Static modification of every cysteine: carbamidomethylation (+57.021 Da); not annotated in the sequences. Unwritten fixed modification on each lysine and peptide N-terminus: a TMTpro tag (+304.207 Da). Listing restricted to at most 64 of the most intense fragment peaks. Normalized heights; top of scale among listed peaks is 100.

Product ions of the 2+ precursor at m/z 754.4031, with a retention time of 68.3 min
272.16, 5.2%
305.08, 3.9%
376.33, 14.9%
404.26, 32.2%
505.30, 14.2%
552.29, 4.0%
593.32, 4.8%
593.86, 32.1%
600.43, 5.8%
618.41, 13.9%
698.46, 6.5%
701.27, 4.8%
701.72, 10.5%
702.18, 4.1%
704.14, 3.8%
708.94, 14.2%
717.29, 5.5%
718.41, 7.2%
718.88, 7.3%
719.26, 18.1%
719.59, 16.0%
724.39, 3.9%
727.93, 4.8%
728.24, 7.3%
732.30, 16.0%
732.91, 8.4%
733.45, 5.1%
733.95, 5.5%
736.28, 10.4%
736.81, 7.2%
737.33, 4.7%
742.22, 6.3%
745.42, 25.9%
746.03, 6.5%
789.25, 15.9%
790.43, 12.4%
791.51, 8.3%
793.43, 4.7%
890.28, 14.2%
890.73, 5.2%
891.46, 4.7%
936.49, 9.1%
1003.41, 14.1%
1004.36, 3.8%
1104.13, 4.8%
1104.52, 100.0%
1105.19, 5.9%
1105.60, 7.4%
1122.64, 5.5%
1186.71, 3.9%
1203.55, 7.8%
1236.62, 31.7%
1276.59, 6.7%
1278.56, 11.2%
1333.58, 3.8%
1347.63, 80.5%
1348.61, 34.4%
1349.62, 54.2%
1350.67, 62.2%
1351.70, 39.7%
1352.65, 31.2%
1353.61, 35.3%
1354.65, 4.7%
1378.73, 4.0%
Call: VTITGCWNPR - 0.99
Molecular formula: C60[13C]7H107N17[15N]2O18S
Monoisotopic mass: 1506.7938 Da
Precursor error: -1.4 ppm
Intensity explained: 36%
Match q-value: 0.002
From protein: Geranyl diphosphate 2-C-methyltransferase (KY5_0685, A0A291Q2F3)
Location: 203-212
Species: Streptomyces formicae
Observed mass: 1506.792 Da
Peptide ends: one end was not made by the enzyme
Ions assigned: y9 = 1104.52, b1 = 404.26, b8 = 1236.62, parent-H2O++ = 745.42, b4 = 719.26, y5 = 732.30, y6 = 789.25, a1 = 376.33, b2 = 505.30, y7 = 890.28, y8 = 1003.41, b3 = 618.41, b6 = 936.49, b3-H2O = 600.43, b7 = 1122.64, y2 = 272.16, y8 iso1 = 1004.36, b9 = 1333.58

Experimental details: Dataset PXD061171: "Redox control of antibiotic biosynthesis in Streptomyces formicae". Origin (species): Streptomyces formicae. Sample details: material: whole-cell biomass; medium: SFM agar; time: 5 days growth. Cleaved with trypsin. Instrument: Orbitrap Eclipse, CID. MS2 resolution: low (0.5 m/z tolerance).